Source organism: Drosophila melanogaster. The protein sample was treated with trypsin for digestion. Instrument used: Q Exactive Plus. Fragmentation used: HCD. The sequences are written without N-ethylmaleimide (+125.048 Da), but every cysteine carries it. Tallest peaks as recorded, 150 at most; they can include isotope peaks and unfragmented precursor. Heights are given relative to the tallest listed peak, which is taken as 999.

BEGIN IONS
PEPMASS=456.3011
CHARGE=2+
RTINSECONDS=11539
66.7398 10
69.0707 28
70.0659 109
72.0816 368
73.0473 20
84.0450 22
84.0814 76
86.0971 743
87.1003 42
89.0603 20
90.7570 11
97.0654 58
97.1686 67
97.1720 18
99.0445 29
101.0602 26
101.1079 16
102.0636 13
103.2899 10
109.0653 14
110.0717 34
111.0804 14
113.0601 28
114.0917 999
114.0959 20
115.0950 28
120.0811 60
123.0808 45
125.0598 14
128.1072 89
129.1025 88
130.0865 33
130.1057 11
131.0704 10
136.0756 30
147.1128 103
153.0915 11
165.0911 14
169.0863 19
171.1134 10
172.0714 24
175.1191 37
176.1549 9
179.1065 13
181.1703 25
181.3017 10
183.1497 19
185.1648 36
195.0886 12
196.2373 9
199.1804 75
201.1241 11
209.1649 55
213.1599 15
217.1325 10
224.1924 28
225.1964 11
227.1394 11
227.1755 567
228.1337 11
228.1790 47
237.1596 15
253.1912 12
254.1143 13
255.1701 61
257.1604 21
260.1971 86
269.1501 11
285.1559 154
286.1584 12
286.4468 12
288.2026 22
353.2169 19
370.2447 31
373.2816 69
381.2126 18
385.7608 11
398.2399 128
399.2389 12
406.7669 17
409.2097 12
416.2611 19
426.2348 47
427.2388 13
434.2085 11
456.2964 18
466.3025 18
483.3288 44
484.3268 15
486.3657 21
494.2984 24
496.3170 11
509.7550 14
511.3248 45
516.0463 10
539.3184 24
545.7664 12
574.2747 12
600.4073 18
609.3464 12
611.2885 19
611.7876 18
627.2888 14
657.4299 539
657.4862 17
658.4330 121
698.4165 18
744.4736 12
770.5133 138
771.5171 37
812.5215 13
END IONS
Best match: [Acetyl]-VIGNILLK 0.85
Modified residues: acetylation on the N-terminus; Precursor error: +2.7 ppm; Explained intensity: 73%; Cleavages seen: 7 of 7; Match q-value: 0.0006; Measured neutral mass: 910.588 Da
Identified fragments:
72.0816,V immonium
84.0814,K-NH3 immonium
86.0971,L/I immonium
87.1003,L/I immonium 13C
101.1079,K immonium
114.0917,a_1
115.0950,a_1 13C
129.1025,y_1-H2O
130.0865,y_1-NH3
130.1057,y_1-H2O 13C
147.1128,y_1
171.1134,int. IG
172.0714,int. GN
227.1755,a_2
228.1337,int. NI
228.1790,a_2 13C
237.1596,b_2-H2O
255.1701,b_2
260.1971,y_2
285.1559,int. IGN
286.1584,int. IGN 13C
373.2816,y_3
385.7608,y_7++
398.2399,a_4
409.2097,b_4-NH3
426.2348,b_4
427.2388,b_4 13C
456.2964,parent++
486.3657,y_4
511.3248,a_5
539.3184,b_5
600.4073,y_5
657.4299,y_6
658.4330,y_6 13C
770.5133,y_7
771.5171,y_7 13C